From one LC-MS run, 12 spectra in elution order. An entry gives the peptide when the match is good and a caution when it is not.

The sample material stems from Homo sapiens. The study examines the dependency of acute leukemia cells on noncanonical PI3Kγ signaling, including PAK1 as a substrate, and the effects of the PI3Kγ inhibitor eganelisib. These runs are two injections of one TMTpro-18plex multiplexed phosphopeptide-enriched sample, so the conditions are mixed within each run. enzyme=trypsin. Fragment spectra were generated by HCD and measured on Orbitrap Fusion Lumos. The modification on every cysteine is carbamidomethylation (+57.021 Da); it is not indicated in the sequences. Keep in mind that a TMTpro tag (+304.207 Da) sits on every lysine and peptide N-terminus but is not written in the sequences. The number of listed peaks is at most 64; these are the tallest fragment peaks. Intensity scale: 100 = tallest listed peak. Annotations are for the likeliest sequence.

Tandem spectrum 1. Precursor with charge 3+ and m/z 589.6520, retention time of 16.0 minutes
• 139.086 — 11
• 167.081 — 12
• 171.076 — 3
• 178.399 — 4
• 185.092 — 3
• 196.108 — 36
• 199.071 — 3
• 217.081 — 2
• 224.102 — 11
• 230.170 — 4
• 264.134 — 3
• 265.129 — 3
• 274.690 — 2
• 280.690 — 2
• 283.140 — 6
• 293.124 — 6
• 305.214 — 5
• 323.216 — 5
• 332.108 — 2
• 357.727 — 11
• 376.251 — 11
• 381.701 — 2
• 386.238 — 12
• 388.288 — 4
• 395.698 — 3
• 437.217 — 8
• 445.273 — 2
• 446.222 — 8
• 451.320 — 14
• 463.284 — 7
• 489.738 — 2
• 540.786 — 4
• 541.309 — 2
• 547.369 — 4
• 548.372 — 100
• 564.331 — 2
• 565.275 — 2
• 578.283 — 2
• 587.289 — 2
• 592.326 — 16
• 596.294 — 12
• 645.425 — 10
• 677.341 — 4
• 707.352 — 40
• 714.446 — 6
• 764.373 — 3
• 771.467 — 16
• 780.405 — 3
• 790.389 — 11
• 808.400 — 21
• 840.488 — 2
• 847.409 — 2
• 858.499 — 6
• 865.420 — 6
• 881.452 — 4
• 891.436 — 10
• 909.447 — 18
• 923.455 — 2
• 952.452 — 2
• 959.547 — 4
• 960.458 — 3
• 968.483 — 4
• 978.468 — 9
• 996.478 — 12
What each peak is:
int(S(-18.01)P-CO): 139.086
int(S(-18.01)P): 167.081
int(SE-H2O): 199.071
int(SE): 217.081
int(GS(-18.01)P): 224.102
int(S(-18.01)PP): 264.134
y2++: 274.690
tag ion: 305.214
y3++: 323.216
int(SED): 332.108
y4++: 357.727
b1+: 376.251
y5++: 386.238
b2-H2O+: 445.273
y1+: 451.320
b2+: 463.284
y2+: 548.372
a3+: 564.331
b3+: 592.326
y3+: 645.425
b4+: 707.352
y4+: 714.446
y5+: 771.467
a5+: 780.405
b5-H2O+: 790.389
b5+: 808.400
y6-H2O+: 840.488
y6+: 858.499
a6+: 881.452
b6-H2O+: 891.436
b6+: 909.447
y7+: 959.547
a7+: 968.483
b7-H2O+: 978.468
b7+: 996.478
Proposed peptide: ASEDTTSGS(-18.01)PPK
Confidence: probable, 90%
Precursor mass error: -0.1 ppm
Cleavages seen: 11 of 11

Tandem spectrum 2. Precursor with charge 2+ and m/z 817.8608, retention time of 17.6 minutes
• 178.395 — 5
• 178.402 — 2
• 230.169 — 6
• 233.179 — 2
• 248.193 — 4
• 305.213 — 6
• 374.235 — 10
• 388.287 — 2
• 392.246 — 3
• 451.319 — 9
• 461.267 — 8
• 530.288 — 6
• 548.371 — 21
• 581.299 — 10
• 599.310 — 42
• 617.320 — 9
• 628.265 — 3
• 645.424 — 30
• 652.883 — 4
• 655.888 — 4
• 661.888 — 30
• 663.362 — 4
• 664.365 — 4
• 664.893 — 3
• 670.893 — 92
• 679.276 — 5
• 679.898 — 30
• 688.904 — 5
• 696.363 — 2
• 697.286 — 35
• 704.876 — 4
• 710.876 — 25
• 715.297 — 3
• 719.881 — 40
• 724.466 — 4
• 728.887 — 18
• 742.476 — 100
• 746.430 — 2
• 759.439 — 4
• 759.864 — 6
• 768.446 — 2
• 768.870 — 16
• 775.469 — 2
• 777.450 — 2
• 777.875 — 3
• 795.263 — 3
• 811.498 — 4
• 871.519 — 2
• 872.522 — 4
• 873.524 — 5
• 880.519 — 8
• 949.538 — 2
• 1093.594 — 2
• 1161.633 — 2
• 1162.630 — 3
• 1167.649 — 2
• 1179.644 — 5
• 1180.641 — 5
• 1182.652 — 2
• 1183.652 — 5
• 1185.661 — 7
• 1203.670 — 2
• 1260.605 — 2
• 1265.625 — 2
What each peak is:
tag ion: 305.213
b1+: 392.246
y1+: 451.319
b2-H3PO4+: 461.267
y2+: 548.371
b3-H3PO4+: 628.265
y3+: 645.424
y4-H2O+: 724.466
y4+: 742.476
precursor-H3PO4++: 768.870
b4-H3PO4+: 795.263
y5-H3PO4+: 811.498
Proposed peptide: SS(+79.97)S(+79.97)S(+79.97)PPPK
Confidence: probable, 85%
Alternative assignments: S(+79.97)SS(+79.97)S(+79.97)PPPK, unlikely, 15%
The site of the modification is ambiguous.
Precursor mass error: +1.1 ppm
Cleavages seen: 5 of 7

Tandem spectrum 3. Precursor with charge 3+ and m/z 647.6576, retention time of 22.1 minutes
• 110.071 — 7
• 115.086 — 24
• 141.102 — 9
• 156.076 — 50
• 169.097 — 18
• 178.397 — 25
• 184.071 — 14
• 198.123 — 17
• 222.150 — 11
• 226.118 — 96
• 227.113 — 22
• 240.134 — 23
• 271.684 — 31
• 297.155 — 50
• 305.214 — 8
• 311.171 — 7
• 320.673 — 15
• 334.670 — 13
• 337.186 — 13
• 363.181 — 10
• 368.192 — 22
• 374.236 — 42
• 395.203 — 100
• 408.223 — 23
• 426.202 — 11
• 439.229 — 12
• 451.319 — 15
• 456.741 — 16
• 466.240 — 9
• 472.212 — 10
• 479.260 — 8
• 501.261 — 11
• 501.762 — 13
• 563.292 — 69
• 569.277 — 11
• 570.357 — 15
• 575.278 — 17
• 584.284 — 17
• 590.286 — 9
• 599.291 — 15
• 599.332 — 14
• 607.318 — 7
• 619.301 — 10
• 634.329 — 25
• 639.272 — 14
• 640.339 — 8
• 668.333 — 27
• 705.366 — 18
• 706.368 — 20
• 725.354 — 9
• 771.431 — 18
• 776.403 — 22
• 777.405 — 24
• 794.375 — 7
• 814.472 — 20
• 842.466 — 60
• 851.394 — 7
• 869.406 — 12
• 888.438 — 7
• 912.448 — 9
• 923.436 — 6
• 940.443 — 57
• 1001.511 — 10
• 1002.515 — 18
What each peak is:
tag ion: 305.214
y1+: 451.319
y6-NH3++: 501.261
y6-NH3++ isotope: 501.762
y10-H3PO4++: 705.366
b4+: 794.375
y6-NH3+: 1001.511
y6-NH3+ isotope: 1002.515
Proposed peptide: QPPS(+79.97)QGLGY(+79.97)PK selected as M+1
Confidence: unlikely, 25%

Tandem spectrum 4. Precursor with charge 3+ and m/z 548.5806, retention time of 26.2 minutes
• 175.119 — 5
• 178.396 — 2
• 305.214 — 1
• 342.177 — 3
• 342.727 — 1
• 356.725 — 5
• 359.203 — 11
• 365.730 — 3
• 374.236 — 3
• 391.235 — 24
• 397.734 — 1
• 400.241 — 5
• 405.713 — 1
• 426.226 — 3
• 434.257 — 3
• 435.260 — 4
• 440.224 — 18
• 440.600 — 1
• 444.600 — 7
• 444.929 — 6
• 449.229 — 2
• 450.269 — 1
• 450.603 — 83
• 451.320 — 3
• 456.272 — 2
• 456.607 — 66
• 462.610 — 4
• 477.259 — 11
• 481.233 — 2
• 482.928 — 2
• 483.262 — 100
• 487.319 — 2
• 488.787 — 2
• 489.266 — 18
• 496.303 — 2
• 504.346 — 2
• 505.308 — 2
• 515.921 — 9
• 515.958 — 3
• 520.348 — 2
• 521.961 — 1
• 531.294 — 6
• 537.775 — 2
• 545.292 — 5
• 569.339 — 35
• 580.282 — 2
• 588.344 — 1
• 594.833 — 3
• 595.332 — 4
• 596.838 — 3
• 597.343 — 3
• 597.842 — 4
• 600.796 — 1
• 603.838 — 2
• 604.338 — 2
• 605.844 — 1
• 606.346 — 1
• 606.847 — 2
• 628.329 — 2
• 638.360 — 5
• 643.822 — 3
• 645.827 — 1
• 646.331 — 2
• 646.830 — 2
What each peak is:
y1+: 175.119
tag ion: 305.214
y3-NH3+: 342.177
y3+: 359.203
y7-H3PO4++: 397.734
b4-H3PO4++: 405.713
y8-H3PO4++: 481.233
b2-H3PO4+: 487.319
precursor-H3PO4+++: 515.921
y9-H3PO4++: 537.775
y5+: 569.339
y6-H3PO4+: 638.360
Proposed peptide: S(+79.97)LS(+79.97)RS(+79.97)PLPSR
Confidence: probable, 90%
Precursor mass error: -0.4 ppm
Cleavages seen: 3 of 9

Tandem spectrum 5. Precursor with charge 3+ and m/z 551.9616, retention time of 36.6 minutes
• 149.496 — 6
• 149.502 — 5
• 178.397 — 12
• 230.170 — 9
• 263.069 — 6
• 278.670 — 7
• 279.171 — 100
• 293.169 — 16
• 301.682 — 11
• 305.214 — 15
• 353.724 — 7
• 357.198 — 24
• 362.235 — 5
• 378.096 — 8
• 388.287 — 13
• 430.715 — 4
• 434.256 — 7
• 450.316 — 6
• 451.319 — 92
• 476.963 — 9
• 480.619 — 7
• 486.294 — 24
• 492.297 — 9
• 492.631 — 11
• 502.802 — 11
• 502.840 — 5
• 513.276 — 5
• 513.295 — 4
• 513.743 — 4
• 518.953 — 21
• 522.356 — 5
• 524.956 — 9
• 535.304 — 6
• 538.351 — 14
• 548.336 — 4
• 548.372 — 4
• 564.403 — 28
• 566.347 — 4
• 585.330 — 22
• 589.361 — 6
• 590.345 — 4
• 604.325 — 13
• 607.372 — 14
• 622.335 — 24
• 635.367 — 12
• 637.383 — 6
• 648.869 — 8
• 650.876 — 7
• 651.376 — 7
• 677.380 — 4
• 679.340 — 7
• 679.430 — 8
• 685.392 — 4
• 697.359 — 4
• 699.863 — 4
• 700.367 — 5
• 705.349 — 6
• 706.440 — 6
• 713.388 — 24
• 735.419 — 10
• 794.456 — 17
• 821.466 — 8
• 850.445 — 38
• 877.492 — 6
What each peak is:
tag ion: 305.214
b1+: 362.235
int(M(+15.99)DD): 378.096
y1+: 451.319
y2+: 564.403
b4+: 585.330
y3+: 679.430
a5+: 685.392
b5+: 713.388
y4+: 794.456
y5-CH4SO+: 877.492
Proposed peptide: GGS(-18.01)PQM(+15.99)DDIK
Confidence: probable, 85%
Precursor mass error: -3.6 ppm
Cleavages seen: 7 of 9

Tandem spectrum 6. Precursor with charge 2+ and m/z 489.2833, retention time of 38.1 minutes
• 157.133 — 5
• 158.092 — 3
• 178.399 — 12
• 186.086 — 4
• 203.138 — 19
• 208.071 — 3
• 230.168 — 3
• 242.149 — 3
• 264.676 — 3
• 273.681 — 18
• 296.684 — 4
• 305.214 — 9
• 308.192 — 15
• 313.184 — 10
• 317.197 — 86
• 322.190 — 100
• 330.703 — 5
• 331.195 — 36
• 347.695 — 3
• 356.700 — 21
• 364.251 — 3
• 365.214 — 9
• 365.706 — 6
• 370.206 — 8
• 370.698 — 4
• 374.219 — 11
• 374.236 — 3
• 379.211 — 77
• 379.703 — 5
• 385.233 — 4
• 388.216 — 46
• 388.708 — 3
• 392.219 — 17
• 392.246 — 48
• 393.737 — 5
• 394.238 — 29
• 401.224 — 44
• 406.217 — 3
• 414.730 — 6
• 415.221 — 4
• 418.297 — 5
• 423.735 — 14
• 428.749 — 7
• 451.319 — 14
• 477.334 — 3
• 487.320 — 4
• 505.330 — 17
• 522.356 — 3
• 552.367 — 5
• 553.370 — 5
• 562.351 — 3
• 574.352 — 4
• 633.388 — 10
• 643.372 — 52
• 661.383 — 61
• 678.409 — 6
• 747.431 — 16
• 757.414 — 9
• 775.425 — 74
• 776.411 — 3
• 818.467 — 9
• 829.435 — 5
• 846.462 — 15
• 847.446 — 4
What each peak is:
y2+: 203.138
tag ion: 305.214
a1+: 364.251
b1+: 392.246
a2+: 477.334
b2-H2O+: 487.320
b2+: 505.330
b3-H2O+: 574.352
a4+: 633.388
b4-H2O+: 643.372
b4+: 661.383
a5+: 747.431
b5-H2O+: 757.414
b5+: 775.425
a6+: 818.467
b6-NH3+: 829.435
b6+: 846.462
Proposed peptide: SISS(-18.01)NAL
Confidence: likely, 65%
Alternative assignments: SIS(-18.01)SNAL, unlikely, 25%
The site of the modification is ambiguous.

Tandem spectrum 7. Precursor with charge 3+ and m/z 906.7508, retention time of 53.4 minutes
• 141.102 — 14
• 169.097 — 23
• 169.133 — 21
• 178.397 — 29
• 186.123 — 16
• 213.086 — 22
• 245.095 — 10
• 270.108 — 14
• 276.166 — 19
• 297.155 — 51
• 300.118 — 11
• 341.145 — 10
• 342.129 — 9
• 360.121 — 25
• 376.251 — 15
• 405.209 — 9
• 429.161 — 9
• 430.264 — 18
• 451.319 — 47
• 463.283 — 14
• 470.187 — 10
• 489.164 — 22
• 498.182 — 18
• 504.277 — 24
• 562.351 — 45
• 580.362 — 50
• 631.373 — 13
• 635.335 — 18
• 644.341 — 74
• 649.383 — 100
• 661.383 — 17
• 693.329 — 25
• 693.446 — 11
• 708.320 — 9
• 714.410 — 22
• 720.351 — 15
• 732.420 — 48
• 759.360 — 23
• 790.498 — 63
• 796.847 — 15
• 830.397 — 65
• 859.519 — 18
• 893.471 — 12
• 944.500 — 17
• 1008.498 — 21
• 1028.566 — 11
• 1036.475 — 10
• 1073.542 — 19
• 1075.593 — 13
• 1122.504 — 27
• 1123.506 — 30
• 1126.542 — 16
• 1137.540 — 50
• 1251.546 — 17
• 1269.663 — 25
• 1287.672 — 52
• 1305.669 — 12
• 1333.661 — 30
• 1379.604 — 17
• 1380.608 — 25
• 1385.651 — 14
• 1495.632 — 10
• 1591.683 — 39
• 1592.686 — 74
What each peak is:
int(PDG): 270.108
y2+: 276.166
int(PAQ): 297.155
int(QPD): 341.145
y3+: 405.209
int(PDGAE): 470.187
y4+: 504.277
b4-H3PO4+: 661.383
y6+: 720.351
b5-H3PO4+: 732.420
b4+: 759.360
b5+: 830.397
b8-H3PO4+: 1028.566
y9+: 1122.504
y9+ isotope: 1123.506
b8+: 1126.542
y10+: 1251.546
y12+: 1379.604
y12+ isotope: 1380.608
y14+: 1591.683
y14+ isotope: 1592.686
Proposed peptide: SS(+79.97)TVAPAQPDGAESEWTDVETR selected as M+1
Confidence: possible, 50%
Alternative assignments: SST(+79.97)VAPAQPDGAESEWTDVETR selected as M+1, unlikely, 25%; S(+79.97)STVAPAQPDGAESEWTDVETR selected as M+1, unlikely, 15%
The site of the modification is ambiguous.

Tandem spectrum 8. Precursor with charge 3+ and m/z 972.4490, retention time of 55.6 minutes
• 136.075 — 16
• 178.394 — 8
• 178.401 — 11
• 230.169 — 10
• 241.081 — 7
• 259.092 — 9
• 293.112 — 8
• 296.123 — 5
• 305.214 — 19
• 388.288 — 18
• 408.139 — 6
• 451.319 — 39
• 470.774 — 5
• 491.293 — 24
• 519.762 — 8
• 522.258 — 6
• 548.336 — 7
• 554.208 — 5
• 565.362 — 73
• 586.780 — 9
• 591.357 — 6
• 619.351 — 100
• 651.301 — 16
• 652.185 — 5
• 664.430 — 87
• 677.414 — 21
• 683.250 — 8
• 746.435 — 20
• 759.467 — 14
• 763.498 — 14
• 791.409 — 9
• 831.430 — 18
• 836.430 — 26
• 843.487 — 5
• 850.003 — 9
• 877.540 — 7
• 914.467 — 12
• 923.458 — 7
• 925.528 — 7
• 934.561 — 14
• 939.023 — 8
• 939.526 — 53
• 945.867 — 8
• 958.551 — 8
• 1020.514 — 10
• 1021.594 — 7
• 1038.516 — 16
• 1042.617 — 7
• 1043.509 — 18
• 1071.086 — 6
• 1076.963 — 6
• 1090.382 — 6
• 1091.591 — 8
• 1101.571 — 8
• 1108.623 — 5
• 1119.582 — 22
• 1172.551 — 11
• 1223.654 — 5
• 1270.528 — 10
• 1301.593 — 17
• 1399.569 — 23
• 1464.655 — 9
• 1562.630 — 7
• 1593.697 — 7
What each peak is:
Y immonium: 136.075
int(EE-H2O): 241.081
int(EE): 259.092
int(EY): 293.112
tag ion: 305.214
int(YED): 408.139
y1+: 451.319
b1+: 491.293
y2-NH3+: 548.336
y2+: 565.362
a2+: 591.357
b2+: 619.351
int(PDT(+79.97)EE): 652.185
y3+: 664.430
y4+: 763.498
b4+: 831.430
y5+: 877.540
b5-H3PO4+: 914.467
y6+: 934.561
y7+: 1021.594
b6-H3PO4+: 1043.509
y8-NH3+: 1091.591
y8+: 1108.623
b7-H3PO4+: 1172.551
y9+: 1223.654
b7+: 1270.528
b8-H3PO4+: 1301.593
b8+: 1399.569
b9-H3PO4+: 1464.655
b9+: 1562.630
b10-H3PO4+: 1593.697
Proposed peptide: WQPDT(+79.97)EEEYEDSSGNVVNK selected as M+1
Confidence: confident, 99%
Cleavages seen: 15 of 18

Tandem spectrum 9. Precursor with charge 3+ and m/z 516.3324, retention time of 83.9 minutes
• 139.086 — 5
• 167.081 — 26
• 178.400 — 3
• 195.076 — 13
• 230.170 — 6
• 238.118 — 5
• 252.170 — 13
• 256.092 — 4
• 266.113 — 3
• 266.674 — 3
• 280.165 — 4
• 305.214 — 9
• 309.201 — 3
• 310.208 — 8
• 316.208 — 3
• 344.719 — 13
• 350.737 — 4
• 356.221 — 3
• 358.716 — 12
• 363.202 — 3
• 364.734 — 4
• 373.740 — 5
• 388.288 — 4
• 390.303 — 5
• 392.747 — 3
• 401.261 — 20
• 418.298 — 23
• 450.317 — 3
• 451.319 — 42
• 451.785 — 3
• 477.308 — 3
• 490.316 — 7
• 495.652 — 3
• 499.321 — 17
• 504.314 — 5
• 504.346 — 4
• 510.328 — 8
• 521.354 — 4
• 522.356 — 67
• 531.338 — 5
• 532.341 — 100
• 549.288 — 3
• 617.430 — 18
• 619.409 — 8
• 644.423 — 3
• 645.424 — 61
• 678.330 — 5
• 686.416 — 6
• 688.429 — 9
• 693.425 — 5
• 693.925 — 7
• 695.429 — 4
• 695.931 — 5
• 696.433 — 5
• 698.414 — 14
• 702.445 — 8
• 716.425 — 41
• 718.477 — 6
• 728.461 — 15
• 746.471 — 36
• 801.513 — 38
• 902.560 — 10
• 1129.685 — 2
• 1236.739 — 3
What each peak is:
int(S(-18.01)P-CO): 139.086
int(S(-18.01)P): 167.081
int(S(-18.01)PA): 238.118
int(LS(-18.01)P): 280.165
tag ion: 305.214
y3++: 310.208
y4++: 344.719
a1+: 390.303
y5-NH3++: 392.747
y5++: 401.261
b1+: 418.298
y1+: 451.319
y6++: 451.785
y7-H2O++: 499.321
a2+: 504.346
precursor-H2O+++: 510.328
y2+: 522.356
b2+: 532.341
a3+: 617.430
y3+: 619.409
b3+: 645.424
y4+: 688.429
a4+: 718.477
b4-H2O+: 728.461
b4+: 746.471
y5+: 801.513
y6+: 902.560
y8+: 1129.685
Proposed peptide: LNLTLS(-18.01)PAK
Confidence: probable, 90%
Precursor mass error: +0.9 ppm
Cleavages seen: 8 of 8

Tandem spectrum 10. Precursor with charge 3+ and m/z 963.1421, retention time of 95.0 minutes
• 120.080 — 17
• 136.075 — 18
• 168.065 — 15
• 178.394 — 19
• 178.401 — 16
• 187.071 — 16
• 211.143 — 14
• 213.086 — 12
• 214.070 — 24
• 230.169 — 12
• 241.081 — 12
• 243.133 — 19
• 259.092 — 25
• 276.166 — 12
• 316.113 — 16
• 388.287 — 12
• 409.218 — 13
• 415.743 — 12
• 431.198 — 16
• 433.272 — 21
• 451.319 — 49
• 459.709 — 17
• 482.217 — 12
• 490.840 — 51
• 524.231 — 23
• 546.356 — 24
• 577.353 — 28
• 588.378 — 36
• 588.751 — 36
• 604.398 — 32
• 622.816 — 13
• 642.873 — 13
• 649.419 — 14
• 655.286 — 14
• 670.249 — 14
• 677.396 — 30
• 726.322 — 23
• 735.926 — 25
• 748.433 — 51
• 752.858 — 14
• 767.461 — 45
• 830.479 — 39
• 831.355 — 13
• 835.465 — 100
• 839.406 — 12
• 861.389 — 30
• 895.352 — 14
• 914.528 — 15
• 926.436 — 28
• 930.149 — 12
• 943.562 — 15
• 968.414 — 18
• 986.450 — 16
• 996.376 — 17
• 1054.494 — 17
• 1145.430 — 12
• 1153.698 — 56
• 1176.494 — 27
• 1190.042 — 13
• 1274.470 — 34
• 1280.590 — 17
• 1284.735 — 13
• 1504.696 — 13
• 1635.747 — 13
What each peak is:
y4++: 415.743
b1+: 433.272
y1+: 451.319
b2+: 546.356
y7++: 577.353
y2+: 588.378
y8++: 642.873
b3+: 677.396
b4+: 748.433
y4+: 830.479
b5+: 835.465
precursor-H3PO4+++: 930.149
y5+: 943.562
y7+: 1153.698
y8+: 1284.735
b11-H3PO4+: 1504.696
b12-H3PO4+: 1635.747
Proposed peptide: QLMASPS(+79.97)QDMEMPLINQHK selected as M+1
Confidence: probable, 85%
Alternative assignments: QLMAS(+79.97)PSQDMEMPLINQHK selected as M+1, unlikely, 10%
The site of the modification is ambiguous.
Cleavages seen: 11 of 18

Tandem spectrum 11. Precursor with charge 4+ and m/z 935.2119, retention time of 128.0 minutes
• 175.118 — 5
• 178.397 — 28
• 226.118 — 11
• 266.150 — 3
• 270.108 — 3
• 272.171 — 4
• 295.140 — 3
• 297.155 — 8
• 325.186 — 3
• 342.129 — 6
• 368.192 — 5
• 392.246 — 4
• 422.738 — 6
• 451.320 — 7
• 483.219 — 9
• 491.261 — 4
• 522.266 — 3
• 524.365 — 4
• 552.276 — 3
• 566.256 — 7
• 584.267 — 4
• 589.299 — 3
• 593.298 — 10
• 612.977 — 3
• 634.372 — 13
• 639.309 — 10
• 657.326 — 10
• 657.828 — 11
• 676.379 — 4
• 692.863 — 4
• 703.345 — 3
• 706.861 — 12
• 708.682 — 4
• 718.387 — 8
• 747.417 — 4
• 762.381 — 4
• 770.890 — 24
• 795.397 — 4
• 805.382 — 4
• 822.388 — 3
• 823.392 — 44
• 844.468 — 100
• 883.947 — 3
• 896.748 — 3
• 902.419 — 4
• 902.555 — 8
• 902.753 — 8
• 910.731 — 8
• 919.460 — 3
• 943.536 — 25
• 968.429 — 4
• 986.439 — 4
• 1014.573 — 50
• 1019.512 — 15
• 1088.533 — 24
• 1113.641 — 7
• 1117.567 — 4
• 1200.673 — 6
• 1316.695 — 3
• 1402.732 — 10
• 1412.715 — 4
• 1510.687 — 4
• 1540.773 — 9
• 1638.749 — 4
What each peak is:
y1+: 175.118
int(PQ): 226.118
int(PQA): 297.155
int(PQV): 325.186
int(PQAA): 368.192
b1+: 392.246
y8++: 422.738
int(PQAAD): 483.219
b2+: 552.276
int(PQAADT): 584.267
b3+: 639.309
y6+: 676.379
y14-H2O++: 692.863
y7+: 747.417
a5+: 795.397
b5-H2O+: 805.382
b5+: 823.392
y8+: 844.468
y9+: 943.536
y10+: 1014.573
b7+: 1019.512
b8-H3PO4+: 1088.533
y11+: 1113.641
y12+: 1200.673
y14+: 1402.732
b11-H3PO4+: 1412.715
b11+: 1510.687
b12-H3PO4+: 1540.773
b12+: 1638.749
Proposed peptide: SCSPSPVS(+79.97)PQVQPQAADTISDSVAVPASLLGMR selected as M+1
Confidence: probable, 95%
Cleavages seen: 16 of 32

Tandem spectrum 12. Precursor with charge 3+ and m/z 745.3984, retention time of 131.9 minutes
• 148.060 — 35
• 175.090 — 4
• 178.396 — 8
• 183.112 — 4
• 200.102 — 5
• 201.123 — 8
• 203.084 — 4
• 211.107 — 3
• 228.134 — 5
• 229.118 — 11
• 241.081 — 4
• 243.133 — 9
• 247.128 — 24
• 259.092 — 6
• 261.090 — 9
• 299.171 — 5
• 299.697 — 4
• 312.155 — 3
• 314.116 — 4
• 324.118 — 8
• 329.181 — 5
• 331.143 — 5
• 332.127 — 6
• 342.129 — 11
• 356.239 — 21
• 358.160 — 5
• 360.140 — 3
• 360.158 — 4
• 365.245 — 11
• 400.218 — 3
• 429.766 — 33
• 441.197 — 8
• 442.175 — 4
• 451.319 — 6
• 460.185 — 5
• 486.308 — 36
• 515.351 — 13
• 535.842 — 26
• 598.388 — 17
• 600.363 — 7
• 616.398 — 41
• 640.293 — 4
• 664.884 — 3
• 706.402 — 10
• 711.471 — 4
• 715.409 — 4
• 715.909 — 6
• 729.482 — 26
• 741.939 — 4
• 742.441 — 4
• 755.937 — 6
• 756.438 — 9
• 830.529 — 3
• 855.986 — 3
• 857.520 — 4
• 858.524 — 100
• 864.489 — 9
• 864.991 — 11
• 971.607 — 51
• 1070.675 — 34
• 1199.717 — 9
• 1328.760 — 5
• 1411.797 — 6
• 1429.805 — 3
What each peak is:
y1+: 148.060
int(AM-CO): 175.090
int(TV-H2O): 183.112
int(QA): 200.102
int(TV): 201.123
int(AM): 203.084
int(VQ): 228.134
y2-H2O+: 229.118
int(EE-H2O): 241.081
int(LE): 243.133
y2+: 247.128
int(EE): 259.092
int(ME): 261.090
int(VQA): 299.171
int(AME-H2O): 314.116
int(TVQ): 329.181
int(QAM): 331.143
int(AME): 332.127
int(EET-H2O): 342.129
y3-H2O+: 358.160
int(EET): 360.140
int(MEV): 360.158
int(TVQA): 400.218
int(QAME): 460.185
b2+: 515.351
b3-H2O+: 598.388
b3+: 616.398
b4-H2O+: 711.471
b4+: 729.482
a5+: 830.529
b5+: 858.524
b6+: 971.607
b7+: 1070.675
b8+: 1199.717
b9+: 1328.760
b10-H2O+: 1411.797
b10+: 1429.805
Proposed peptide: PLTLELVEETVQAMEVE
Confidence: confident, 99%
Precursor mass error: +0.4 ppm
Cleavages seen: 11 of 16